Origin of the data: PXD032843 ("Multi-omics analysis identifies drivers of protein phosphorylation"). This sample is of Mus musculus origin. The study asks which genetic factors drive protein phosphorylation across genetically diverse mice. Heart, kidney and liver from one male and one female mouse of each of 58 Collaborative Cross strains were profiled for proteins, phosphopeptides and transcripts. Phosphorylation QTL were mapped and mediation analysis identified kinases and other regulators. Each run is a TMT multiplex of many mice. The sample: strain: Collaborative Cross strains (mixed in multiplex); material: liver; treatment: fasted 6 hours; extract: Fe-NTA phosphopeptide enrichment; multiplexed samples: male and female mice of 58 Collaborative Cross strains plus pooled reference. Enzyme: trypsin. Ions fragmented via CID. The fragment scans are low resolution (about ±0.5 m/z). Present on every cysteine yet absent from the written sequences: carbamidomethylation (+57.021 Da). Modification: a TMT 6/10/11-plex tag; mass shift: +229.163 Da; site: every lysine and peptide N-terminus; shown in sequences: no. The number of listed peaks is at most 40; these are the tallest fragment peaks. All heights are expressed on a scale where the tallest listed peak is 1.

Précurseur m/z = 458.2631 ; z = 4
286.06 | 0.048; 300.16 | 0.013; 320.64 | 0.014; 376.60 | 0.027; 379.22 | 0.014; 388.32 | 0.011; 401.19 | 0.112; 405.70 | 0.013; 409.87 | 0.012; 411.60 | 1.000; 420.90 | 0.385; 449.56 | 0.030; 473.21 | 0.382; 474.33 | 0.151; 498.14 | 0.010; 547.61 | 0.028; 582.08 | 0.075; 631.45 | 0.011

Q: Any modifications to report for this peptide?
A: Yes, it is modified: phosphorylation on S9.

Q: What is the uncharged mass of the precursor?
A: A neutral mass of 1829.023 Da follows from (m/z − 1.00728) × 4.

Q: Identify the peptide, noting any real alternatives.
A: REATLPPVS[Phospho]PPK (confidence 0.98)

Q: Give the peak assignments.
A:
473.21  y(2)
474.33  y(2) isotope
401.19  b(5)++
582.08  b(9)-H3PO4++
286.06  y(3)++
449.56  b(6)++
547.61  b(8)++

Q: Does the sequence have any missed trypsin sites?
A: Cleavage was missed after R1, for a total of 1.

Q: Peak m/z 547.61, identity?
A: Ion b(8)++ is the peak at m/z 547.61: the first 8 residues (REATLPPV), charge 2+.

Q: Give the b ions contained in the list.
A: b5, b6 and b8.

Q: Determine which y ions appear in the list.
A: y2 and y3.